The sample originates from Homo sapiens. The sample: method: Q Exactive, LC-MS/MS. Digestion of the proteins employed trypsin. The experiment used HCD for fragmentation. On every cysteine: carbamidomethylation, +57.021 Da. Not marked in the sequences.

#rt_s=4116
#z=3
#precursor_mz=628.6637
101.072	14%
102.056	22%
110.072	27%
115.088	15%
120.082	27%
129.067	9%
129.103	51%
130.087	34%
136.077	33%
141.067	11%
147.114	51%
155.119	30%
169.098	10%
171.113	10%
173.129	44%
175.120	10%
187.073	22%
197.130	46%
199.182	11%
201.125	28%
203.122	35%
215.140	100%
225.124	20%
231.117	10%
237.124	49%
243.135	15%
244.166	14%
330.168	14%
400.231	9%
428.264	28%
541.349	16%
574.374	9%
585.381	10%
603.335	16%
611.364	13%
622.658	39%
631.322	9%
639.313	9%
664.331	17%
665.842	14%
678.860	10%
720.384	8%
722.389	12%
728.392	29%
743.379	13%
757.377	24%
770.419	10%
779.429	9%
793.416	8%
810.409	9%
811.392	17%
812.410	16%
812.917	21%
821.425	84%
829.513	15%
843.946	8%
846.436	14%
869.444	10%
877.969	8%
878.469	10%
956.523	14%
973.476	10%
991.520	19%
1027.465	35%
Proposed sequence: ELGEVRVQYTGRDSFK
Estimated confidence: good
Modified residues: none
Chemical formula: C82H130N24O27
Theoretical neutral mass: 1882.9537 Da
Mass error: +8.2 ppm
Explained intensity: 48%
Bonds covered: 7 of 15
Protein: Alpha-1,3-mannosyl-glycoprotein 2-beta-N-acetylglucosaminyltransferase (MGAT1, P26572)
Position in protein: 380-395
Measured neutral mass: 1882.969 Da
Residues the ladder does not order: G3-E4, R6-Q8, T10-F15
Assignments: 215.14 a2; 821.43 y14 2+; 129.10 y1-H2O; 147.11 y1; 622.66 prec-H2O 3+; 130.09 y1-NH3; 136.08 immonium Y; 728.39 y12 2+; 120.08 immonium F; 187.07 int(GE); 102.06 a1; 812.92 y14-NH3 2+; 225.12 b2-H2O; 812.41 y14-H2O 2+; 243.14 b2; 101.07 immonium Q; 743.38 b13-H2O 2+; 878.47 y15 2+ iso1; 973.48 y8; 171.11 int(LG); 869.44 b15 2+; 678.86 y11 2+; 810.41 y7; 877.97 y15 2+